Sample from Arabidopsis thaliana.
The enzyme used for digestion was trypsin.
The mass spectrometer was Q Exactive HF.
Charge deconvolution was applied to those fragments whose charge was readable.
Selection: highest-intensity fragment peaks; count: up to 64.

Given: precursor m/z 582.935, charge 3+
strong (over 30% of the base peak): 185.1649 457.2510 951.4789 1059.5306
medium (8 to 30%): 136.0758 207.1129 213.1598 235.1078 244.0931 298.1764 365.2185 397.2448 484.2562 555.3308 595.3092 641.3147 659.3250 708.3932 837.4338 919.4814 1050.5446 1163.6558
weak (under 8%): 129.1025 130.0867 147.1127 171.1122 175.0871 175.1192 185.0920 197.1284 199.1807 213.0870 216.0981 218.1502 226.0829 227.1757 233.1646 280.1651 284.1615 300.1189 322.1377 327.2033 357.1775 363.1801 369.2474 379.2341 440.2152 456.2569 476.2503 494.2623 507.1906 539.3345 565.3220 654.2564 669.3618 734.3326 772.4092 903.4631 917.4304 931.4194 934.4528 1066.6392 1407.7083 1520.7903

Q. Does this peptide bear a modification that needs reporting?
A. Yep: oxidation on M7 and oxidation on W10.

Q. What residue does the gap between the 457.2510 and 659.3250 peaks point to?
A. The spacing of 202.0740 matches tryptophan (W) with oxidation, whose residue mass is 202.0742.

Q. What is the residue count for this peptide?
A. Number of residues: 14.

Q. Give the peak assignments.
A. 136.0758: imm(Y), 175.1192: y1, 207.1129: a2, 235.1078: b2, 322.1377: b3, 457.2510: y4, 659.3250: y5, 772.4092: y6, 919.4814: y7

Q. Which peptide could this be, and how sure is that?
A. AYSPDFM[+15.9949]FIW[+15.9949]PNAR
Conf.: fairly high

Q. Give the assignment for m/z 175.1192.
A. That's y1 at m/z 175.1192, in other words the last residue (R), charge 1+.

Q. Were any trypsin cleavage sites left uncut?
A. Count: 0.

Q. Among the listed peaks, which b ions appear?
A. b2 and b3.

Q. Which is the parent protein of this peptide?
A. Methylcrotonoyl-CoA carboxylase beta chain, mitochondrial (MCCB, Q9LDD8), residues 480 to 493 (not unique: other genes encoding it, 2).